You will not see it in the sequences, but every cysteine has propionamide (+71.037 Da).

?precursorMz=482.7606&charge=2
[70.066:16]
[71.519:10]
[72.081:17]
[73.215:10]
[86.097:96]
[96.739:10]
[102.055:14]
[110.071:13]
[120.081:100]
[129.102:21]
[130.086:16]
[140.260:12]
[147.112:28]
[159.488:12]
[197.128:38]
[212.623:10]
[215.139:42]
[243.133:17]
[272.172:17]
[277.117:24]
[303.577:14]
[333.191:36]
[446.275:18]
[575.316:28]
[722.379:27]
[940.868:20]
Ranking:
* ELFEIWK 0.99
Modified residues: none
Elemental formula: C48H69N9O12
Error: +0.1 ppm
Explained intensity: 70%
Backbone bonds with an ion: 5 of 6
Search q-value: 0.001
Source protein: Large ribosomal subunit protein mL44 (MRPL44, Q2KIS2)
Organism: Bos taurus
Measured neutral mass: 963.507 Da
Identified fragments: 147.112 y1+, 333.191 y2+, 446.275 y3+, 575.316 y4+, 722.379 y5+, 243.133 b2+, 129.102 y1-H2O+, 130.086 y1-NH3+, 102.055 a1+, 215.139 a2+, 277.117 internal-FE, 86.097 immonium L/I, 120.081 immonium F

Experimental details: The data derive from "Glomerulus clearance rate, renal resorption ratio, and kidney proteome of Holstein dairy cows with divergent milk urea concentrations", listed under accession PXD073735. Derived from Bos taurus. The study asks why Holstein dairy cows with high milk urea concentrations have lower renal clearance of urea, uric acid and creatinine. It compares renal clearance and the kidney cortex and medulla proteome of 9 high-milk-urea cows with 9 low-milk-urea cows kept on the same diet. Digestion protease: trypsin. The measurements were made on Q Exactive HF.